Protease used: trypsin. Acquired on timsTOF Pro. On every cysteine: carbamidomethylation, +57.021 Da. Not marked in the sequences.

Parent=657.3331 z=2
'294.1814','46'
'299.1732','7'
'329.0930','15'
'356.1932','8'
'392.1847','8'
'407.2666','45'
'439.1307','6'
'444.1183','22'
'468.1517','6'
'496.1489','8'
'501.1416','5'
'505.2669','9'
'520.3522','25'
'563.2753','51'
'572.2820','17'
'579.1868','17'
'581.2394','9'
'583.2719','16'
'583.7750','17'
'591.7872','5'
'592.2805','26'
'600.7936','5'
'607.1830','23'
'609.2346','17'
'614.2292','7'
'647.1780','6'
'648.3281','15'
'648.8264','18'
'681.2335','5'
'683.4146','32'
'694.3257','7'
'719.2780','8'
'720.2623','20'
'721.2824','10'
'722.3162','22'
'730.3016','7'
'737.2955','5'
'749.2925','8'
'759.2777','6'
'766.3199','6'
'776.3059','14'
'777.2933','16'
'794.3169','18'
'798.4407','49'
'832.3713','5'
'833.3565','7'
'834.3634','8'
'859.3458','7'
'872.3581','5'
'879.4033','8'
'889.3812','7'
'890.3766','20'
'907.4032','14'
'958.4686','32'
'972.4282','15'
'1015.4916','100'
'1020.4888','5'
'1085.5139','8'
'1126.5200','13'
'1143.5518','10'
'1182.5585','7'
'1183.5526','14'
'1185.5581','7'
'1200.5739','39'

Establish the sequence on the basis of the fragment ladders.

The uncharged mass of the precursor at m/z 657.3331 (2+) is 1312.652 Da.

y ladder as read from the C-terminus, with water plus a proton (19.018) as the base:
y2 294.1814: +275.1636 = a gap that fits F + K (order open)
y3 407.2666: +113.0852 = L/I
y4 520.3522: +113.0856 = L/I
y5 683.4146: +163.0624 = Y
y6 798.4407: +115.0261 = D
y7 958.4686: +160.0279 = C(+57.02)
y8 1015.4916: +57.0230 = G
y9 1143.5518: +128.0602 = Q
y10 1200.5739: +57.0221 = G
From the last y ion up to MH+: 113.09 = L/I

Reading the b ions from the N-terminus, with a proton (1.007) as the start:
b ion 299.1732: +298.1659 = residues left unassigned
b ion 356.1932: +57.0200 = G
b ion 794.3169: +438.1237 = residues left unassigned
b ion 907.4032: +113.0863 = L/I
b ion 1020.4888: +113.0856 = L/I
Last b -> MH+ - H2O (whole peptide): 275.16 = a gap that fits F + K (order open)

What the steps support is LGQGCDYLL[gap 275.1636]; they leave the rest open. L = Leu or Ile.

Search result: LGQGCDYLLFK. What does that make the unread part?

275.1636 = FK (calculated 275.163)
The whole peptide comes to 1312.649 Da, against 1312.652 measured.

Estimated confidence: high
Fragment assignments: y8 (1015.4916), y9-H2O++ (563.2753), y6 (798.4407), y2 (294.1814), y3 (407.2666), y10 (1200.5739), y7 (958.4686), y5 (683.4146), y10-NH3++ (592.2805), y4 (520.3522), b8-NH3 (890.3766), parent-NH3++ (648.8264), b7 (794.3169), y9++ (572.2820), b7-NH3 (777.2933), parent-H2O++ (648.3281), b8 (907.4032), y10-NH3 (1183.5526), b7-H2O (776.3059), y9-NH3 (1126.5200), y9 (1143.5518), DYLL internal (505.2669), b4 (356.1932), GCDY internal (496.1489), a8 (879.4033), DYL internal (392.1847), b8-H2O (889.3812), b3 (299.1732), y10-H2O (1182.5585), b6-NH3 (614.2292), a7 (766.3199), CDY internal (439.1307), y10-H2O++ (591.7872), b9 (1020.4888), y10++ (600.7936)